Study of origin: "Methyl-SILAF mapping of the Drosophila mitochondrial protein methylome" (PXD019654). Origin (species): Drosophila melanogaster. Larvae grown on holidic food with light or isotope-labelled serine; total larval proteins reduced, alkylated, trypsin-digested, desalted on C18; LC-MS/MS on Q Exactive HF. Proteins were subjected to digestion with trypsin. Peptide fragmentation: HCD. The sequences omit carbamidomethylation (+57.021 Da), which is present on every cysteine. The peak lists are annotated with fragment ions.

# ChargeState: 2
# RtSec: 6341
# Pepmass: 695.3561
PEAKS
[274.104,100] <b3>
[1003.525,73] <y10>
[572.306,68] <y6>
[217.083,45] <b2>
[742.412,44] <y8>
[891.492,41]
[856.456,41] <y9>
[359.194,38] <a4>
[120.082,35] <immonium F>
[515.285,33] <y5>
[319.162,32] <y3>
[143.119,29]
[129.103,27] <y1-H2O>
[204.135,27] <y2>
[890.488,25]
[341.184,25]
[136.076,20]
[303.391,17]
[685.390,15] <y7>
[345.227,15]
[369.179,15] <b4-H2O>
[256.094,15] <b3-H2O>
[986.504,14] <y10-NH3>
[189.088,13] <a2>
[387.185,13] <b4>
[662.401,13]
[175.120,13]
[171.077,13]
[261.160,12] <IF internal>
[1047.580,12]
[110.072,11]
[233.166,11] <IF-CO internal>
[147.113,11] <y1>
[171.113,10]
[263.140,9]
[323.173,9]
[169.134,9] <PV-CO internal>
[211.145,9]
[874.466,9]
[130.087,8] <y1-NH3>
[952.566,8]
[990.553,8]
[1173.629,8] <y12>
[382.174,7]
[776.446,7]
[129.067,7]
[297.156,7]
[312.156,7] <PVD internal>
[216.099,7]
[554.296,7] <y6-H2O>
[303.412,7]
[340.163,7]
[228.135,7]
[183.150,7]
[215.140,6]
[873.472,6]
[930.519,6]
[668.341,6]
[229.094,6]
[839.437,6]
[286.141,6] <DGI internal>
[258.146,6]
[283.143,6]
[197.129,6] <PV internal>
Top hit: TDGIFNGLGPVDGK
Certainty: 99%
Mods: none
Error: +2.9 ppm
Bonds covered: 11 of 13
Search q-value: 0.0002
Precursor neutral mass: 1388.698 Da
Residues whose order the peaks leave open: T1-D2, P10-V11
Looks chimeric with: LGGNGVNNGFLGLR/2 at m/z 694.38, with b2 171.113, y1 175.120, b3 228.135, y3 345.227, y6 662.401, y7 776.446, y8 890.488